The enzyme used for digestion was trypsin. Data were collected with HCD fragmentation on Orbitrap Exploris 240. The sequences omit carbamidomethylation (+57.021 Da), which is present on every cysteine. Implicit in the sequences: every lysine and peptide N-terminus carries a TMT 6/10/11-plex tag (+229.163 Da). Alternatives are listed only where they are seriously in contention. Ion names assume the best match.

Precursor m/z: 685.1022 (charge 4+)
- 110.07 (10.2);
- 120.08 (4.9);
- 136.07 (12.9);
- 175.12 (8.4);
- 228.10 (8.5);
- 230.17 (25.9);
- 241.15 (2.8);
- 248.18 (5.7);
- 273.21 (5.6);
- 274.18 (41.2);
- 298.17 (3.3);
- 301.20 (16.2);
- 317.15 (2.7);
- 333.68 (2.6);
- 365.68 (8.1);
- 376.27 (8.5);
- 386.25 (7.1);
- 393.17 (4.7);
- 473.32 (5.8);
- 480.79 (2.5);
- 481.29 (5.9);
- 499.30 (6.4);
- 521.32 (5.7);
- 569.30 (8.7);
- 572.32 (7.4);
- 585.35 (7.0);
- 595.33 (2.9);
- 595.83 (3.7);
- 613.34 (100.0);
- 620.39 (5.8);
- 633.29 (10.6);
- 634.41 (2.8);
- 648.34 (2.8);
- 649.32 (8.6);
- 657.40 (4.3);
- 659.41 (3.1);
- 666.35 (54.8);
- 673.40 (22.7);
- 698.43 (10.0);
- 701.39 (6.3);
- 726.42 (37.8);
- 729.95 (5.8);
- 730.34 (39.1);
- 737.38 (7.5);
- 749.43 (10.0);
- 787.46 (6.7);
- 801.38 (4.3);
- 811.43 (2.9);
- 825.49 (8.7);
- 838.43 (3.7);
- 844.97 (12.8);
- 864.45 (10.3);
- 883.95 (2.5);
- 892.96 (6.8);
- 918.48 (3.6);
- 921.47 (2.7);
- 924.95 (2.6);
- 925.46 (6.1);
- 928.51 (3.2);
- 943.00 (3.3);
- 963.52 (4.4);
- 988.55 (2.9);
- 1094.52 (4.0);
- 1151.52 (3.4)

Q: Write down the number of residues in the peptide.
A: 20 residues long.

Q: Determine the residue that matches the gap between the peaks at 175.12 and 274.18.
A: The residue matching the gap of 99.06 is valine (V), residue mass 99.07.

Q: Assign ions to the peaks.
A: y1 +R = 175.12, y2 +V = 274.18, y5 +PM[+15.9949]D = 633.29, y5^2+ = 317.15, y6 +P = 730.34, y6^2+ = 365.68, y7 +A = 801.38, b1 +A = 301.20, b3 +PT = 499.30, b4 +N = 613.34, b5 +I = 726.42, b6 +V = 825.49, b7 +Y = 988.55, b8^2+ +K = 673.40, b9^2+ +I = 729.95, b10^2+ +D = 787.46, b11^2+ +D = 844.97, b12^2+ +M[+15.9949] = 918.48, y5-64 = 569.30, y6-64 = 666.35, y6-64^2+ = 333.68, y7-64 = 737.38, y8-64 = 838.43, b3-18 = 481.29, b4-18 = 595.33, a1 = 273.21, a4 = 585.35, a5 = 698.43, int YK = 521.32, int VYK = 620.39, int YKI = 634.41, int KIDD = 701.39, int YKID = 749.43, imm(Y) = 136.07, whole tag = 230.17

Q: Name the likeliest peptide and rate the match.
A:
#1 APTNIVYKIDDM[+15.9949]TAPPM[+15.9949]DVR | 99%

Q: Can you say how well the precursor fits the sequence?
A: Theoretical m/z 685.1131; mass error -15.9 ppm.